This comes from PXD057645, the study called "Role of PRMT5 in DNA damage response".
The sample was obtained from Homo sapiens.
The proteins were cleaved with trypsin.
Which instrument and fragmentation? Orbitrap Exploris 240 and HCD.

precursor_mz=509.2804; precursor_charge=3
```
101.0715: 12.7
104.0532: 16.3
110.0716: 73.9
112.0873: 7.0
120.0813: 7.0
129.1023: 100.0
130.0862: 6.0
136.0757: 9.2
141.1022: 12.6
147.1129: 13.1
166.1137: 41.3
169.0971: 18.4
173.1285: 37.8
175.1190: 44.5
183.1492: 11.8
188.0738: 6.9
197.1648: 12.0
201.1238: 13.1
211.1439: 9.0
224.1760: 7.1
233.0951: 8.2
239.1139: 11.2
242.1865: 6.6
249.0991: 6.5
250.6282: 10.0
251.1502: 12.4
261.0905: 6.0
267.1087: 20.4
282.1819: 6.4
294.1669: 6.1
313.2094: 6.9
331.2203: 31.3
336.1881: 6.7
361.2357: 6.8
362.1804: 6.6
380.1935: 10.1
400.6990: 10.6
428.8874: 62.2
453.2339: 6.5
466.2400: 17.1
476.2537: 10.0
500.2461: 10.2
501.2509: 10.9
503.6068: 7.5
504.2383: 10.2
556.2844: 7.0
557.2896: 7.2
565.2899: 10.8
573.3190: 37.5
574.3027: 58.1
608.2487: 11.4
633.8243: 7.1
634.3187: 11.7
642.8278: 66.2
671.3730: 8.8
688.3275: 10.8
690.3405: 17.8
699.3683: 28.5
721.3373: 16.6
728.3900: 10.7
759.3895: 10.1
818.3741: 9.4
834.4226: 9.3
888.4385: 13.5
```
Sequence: KLHELTVMQDRR
How sure: high
Alternatives: n/a
PTMs: none; Theoretical neutral mass: 1524.8195 Da; Cleavages seen: 6 of 11; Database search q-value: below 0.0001; Organism: Homo sapiens; Measured neutral mass: 1524.819 Da; Order taken from the database: H3-L5, T6-M8, Q9-D10
Annotation: 110.0716 [H immonium], 642.8278 [y(10)++], 428.8874 [y(10)+++], 574.3027 [y(4)], 175.1190 [y(1)], 166.1137 [y(2)++], 173.1285 [int(TV-CO)], 331.2203 [y(2)], 699.3683 [y(11)++], 267.1087 [int(HE)], 104.0532 [M immonium], 888.4385 [y(7)-NH3], 201.1238 [int(TV)], 101.0715 [Q immonium], 251.1502 [int(LH)], 634.3187 [y(10)-NH3++], 239.1139 [int(HE-CO)], 565.2899 [y(9)-H2O++], 380.1935 [int(LHE)], 503.6068 [p-NH3+++], 224.1760 [b(2)-H2O], 633.8243 [y(10)-H2O++], 112.0873 [R-NH3 immonium], 313.2094 [y(2)-H2O], 361.2357 [b(3)-H2O], 362.1804 [int(LHE-H2O)], 242.1865 [b(2)], 453.2339 [y(7)++], 249.0991 [int(HE-H2O)]